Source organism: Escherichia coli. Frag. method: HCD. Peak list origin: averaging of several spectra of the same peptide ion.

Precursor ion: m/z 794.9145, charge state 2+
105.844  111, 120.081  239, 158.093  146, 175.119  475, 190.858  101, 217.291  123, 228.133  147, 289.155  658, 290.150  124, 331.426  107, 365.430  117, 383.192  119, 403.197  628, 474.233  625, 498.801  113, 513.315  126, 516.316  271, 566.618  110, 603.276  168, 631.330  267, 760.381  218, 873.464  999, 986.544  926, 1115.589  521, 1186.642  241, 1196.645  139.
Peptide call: [+27.9949]-FLNAEIIEDILDR
Assignment confidence: almost certain, 99%
Modifications: formylation on the N-terminus | Molecular formula: C71H113N17O24 | Explained intensity: 77% | Bonds covered: 8 of 12 | Residues whose order the peaks leave open: F1-L2, E8-D9, I10-D12
Assigned peaks: immonium F = 120.08, y1-NH3 = 158.09, y1 = 175.12, int LN = 228.13, b2 = 289.16, b3 = 403.20, b4 = 474.23, y4 = 516.32, b5 = 603.28, y6 = 760.38, y7 = 873.46, y8 = 986.54, y9 = 1115.59